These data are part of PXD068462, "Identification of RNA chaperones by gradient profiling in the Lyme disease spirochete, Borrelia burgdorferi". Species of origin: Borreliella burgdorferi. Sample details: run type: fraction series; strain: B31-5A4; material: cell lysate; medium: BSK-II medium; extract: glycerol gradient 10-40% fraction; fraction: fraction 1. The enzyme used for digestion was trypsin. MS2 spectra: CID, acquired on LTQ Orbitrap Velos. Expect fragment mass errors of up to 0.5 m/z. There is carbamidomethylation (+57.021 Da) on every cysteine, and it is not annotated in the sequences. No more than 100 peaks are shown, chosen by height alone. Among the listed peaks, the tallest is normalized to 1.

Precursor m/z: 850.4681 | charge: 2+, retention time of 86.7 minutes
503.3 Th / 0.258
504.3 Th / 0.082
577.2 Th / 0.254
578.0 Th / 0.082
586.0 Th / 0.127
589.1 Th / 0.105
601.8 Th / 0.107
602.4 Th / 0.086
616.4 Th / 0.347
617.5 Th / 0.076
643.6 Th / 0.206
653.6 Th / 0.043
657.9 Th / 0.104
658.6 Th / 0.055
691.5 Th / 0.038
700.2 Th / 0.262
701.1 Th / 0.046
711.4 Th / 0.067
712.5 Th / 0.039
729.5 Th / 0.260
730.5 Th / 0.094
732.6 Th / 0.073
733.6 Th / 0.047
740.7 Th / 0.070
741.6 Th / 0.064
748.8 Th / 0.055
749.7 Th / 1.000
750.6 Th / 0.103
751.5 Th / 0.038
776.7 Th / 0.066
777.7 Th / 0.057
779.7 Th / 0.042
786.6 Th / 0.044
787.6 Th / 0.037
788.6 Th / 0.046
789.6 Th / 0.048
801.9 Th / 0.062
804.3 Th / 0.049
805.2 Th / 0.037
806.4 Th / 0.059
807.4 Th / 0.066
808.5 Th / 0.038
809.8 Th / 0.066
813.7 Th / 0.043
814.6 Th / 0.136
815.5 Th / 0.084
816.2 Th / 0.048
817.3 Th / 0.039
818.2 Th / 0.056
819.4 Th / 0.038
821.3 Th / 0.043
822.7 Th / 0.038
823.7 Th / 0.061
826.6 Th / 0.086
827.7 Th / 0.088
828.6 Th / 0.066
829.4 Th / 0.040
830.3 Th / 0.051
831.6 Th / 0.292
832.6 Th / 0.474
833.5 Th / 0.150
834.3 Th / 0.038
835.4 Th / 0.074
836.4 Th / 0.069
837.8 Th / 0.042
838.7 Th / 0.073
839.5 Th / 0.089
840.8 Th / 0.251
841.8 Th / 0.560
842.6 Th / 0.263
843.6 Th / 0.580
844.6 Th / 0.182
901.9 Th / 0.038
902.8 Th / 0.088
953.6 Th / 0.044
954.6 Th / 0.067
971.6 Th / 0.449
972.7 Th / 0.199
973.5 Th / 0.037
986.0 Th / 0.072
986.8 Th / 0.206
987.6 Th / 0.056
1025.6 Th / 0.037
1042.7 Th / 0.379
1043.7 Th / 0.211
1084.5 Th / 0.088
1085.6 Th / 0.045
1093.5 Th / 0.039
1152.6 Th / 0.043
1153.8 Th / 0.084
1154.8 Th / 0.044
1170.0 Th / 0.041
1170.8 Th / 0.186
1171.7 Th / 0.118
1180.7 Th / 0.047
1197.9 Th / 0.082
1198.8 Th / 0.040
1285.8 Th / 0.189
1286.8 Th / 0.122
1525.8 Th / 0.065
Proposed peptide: SDVLDQAKNILSQIR
Confidence: 99%
Formula: C72H126N22O25 | Theoretical neutral mass: 1698.9264 Da | Intensity explained: 53% | Bonds covered: 10 of 14 | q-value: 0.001 | Protein match: Basic membrane protein (BB_0108, O51135) | Stretches of unproven order: S1-D2, N9-I10, S12-I14
Interpreted peaks: 749.7 = y13++ | 843.6 = y7 | 841.8 = p-H2O++ | 971.6 = y8 | 1042.7 = y9 | 616.4 = y5 | 700.2 = y12++ | 729.5 = y6 or b7 | 503.3 = y4 | 1043.7 = y9 isotope | 643.6 = y11++ | 972.7 = y8 isotope | 1285.8 = y11 | 1170.8 = y10 | 844.6 = y7 isotope | 586.0 = y10++ | 1286.8 = y11 isotope | 1171.7 = y10 isotope | 839.5 = b8-H2O | 1084.5 = b10 | 826.6 = y7-NH3 | 1153.8 = y10-NH3 | 504.3 = y4 isotope | 617.5 = y5 isotope | 1525.8 = b14 | 1180.7 = b11-NH3 | 1085.6 = b10 isotope | 1154.8 = y10-NH3 isotope | 1152.6 = y10-H2O | 1025.6 = y9-NH3